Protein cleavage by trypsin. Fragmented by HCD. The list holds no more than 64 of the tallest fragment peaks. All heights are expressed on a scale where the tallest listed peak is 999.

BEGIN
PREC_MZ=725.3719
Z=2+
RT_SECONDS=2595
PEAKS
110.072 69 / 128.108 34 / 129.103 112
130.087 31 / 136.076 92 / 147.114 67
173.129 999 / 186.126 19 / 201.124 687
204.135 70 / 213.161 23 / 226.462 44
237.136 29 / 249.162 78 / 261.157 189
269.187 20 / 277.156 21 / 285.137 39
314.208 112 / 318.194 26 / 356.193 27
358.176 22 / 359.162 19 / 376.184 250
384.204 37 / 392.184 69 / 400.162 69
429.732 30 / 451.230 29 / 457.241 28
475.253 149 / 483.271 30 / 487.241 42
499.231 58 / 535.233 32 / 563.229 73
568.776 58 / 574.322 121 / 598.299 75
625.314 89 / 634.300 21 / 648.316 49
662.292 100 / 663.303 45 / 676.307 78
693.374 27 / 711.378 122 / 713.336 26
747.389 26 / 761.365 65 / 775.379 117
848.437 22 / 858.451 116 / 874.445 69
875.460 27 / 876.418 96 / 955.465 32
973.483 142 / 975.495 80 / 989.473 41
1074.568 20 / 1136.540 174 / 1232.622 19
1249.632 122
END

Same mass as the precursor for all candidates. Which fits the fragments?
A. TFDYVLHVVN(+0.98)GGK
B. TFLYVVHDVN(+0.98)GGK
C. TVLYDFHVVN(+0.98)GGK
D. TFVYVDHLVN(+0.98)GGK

TVLYDFHVVN(+0.98)GGK, listed as C. How many b and y ions does each candidate match? 11 for A, 7 for B, 21 for C and 7 for D.

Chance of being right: 99%
Peak assignments: 110.072 = immonium H | 129.103 = y1-H2O | 130.087 = y1-NH3 | 136.076 = immonium Y | 147.114 = y1 | 173.129 = a2 | 186.126 = y2-H2O | 201.124 = b2 | 204.135 = y2 | 213.161 = internal VL | 237.136 = internal HV | 249.162 = internal LY-CO | 261.157 = y3 | 277.156 = internal LY | 285.137 = internal FH | 314.208 = b3 | 356.193 = y7(2+) | 358.176 = y4-H2O | 359.162 = y4-NH3 | 376.184 = y4 | 384.204 = internal FHV | 392.184 = internal LYD | 400.162 = internal DFH | 429.732 = y8(2+) | 451.230 = internal HVVN(+0.98) | 475.253 = y5 | 483.271 = internal FHVV | 487.241 = y9(2+) | 499.231 = internal DFHV | 563.229 = internal YDFH | 568.776 = y10(2+) | 574.322 = y6 | 625.314 = y11(2+) | 711.378 = y7 | 848.437 = a7 | 858.451 = y8 | 876.418 = b7 | 955.465 = y9-H2O | 973.483 = y9 | 975.495 = b8 | 1074.568 = b9 | 1136.540 = y10 | 1249.632 = y11